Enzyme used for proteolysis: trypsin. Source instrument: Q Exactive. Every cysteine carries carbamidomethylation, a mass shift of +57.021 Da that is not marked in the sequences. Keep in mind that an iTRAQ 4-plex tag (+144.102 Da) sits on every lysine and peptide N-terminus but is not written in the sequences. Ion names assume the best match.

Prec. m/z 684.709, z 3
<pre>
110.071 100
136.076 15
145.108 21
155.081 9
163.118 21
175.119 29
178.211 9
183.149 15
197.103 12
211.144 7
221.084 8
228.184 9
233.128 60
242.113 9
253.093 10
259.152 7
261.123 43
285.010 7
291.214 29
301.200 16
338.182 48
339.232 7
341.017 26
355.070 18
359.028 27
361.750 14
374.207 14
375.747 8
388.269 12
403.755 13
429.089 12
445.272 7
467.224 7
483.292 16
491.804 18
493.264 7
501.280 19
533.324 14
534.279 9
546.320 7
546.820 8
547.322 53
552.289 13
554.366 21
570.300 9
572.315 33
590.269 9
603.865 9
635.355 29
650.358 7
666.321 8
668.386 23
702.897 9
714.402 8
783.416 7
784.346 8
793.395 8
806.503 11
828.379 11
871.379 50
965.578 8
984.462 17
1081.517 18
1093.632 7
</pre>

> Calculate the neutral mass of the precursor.
Applying (m/z − 1.00728) × 3 yields 2051.105 Da.

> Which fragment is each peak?
110.071 H immonium
547.322 b(7)++
668.386 b(9)++
554.366 b(2)
145.108 whole tag
483.292 b(6)++
136.076 Y immonium
374.207 int(PYL)
603.865 b(8)++
702.897 b(10)-H2O++
375.747 b(4)++
965.578 b(6)
493.264 y(4)
1093.632 b(7)
467.224 int(IESH)

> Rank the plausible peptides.
HKPVTNQIESHPYLT
Conf.: secure

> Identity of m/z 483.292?
For m/z 483.292, the assignment is b(6)++: the first 6 residues (HKPVTN), charge 2+.

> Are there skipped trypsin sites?
There are none.

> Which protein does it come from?
Aldo-keto reductase family 1 member B7 (Akr1b7, P21300), residues 178 to 192.

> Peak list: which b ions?
b2, b4, b6, b7, b8 and b9.